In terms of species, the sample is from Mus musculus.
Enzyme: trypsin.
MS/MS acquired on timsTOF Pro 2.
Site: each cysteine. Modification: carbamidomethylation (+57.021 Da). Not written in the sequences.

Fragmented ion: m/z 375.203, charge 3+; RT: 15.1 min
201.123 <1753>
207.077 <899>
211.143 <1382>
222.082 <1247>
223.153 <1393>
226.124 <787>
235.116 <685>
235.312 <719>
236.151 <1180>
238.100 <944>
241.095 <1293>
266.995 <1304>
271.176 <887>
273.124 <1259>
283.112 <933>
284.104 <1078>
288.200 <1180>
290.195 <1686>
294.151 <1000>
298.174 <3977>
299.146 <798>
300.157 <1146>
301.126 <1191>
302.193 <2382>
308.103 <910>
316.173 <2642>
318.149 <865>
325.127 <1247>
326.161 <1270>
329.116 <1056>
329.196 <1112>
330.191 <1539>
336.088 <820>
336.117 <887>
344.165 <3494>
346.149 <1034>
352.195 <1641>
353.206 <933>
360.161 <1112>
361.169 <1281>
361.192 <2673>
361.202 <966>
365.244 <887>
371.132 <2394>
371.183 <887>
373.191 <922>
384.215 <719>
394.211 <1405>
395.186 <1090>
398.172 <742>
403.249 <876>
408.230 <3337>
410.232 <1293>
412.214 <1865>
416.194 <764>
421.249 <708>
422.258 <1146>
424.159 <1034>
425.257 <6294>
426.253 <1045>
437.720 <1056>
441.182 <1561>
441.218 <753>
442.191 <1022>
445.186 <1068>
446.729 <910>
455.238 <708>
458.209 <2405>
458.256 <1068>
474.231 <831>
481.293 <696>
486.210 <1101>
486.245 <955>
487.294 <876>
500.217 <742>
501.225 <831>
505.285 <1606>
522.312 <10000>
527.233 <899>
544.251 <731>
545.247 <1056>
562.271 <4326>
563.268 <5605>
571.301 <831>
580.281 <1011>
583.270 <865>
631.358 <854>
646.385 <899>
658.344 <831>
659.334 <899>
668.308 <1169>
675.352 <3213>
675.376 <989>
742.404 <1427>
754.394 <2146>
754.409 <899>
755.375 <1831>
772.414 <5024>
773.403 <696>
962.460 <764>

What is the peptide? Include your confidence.
LTHPISNWR [0.99]

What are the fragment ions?
273.124: y4-NH3²⁺; 352.195: b3; 361.202: y2; 446.729: y7-NH3²⁺; 455.238: y7²⁺; 458.209: y3-NH3; 545.247: y4-NH3; 562.271: y4; 631.358: b6-H2O; 675.352: y5; 754.394: y6-H2O; 755.375: y6-NH3; 772.414: y6

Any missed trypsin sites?
Missed cleavages: none.